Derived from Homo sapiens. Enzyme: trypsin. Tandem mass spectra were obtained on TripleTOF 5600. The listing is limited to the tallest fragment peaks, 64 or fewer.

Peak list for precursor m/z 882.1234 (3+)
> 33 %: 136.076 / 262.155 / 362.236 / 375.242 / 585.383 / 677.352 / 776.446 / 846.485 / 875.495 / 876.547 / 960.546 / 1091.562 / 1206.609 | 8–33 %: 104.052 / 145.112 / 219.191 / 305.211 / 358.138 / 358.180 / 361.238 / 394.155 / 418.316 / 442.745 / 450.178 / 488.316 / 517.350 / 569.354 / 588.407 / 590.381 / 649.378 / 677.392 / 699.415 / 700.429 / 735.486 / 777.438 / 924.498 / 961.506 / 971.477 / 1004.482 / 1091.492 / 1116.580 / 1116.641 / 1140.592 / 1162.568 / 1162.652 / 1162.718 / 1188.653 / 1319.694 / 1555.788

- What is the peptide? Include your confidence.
  [iTRAQ8plex]-GWEVVESDLYAMNFNPIISR
Confidence: probable, 90%
Competing matches: nothing close

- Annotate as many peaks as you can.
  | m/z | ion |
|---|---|
| 262.155 | y2 |
| 375.242 | y3 |
| 488.316 | y4 |
| 585.383 | y5 |
| 699.415 | y6 |
| 846.485 | y7 |
| 362.236 | b1 |
| 677.352 | b3 |
| 875.495 | b5 |
| 1091.562 | b7 |
| 1206.609 | b8 |
| 1319.694 | b9 |
| 104.052 | immonium M |
| 136.076 | immonium Y |

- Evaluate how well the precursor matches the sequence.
  The expected m/z is 882.1176, making the error +6.6 ppm.

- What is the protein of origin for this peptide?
  NAD(P)H dehydrogenase [quinone] 1 (NQO1, P15559), residues 34 to 53.

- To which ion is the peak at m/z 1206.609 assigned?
  The m/z 1206.609 peak is b8, meaning the first 8 residues (GWEVVESD), charge 1+.

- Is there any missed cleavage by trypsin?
  Missed sites: 0.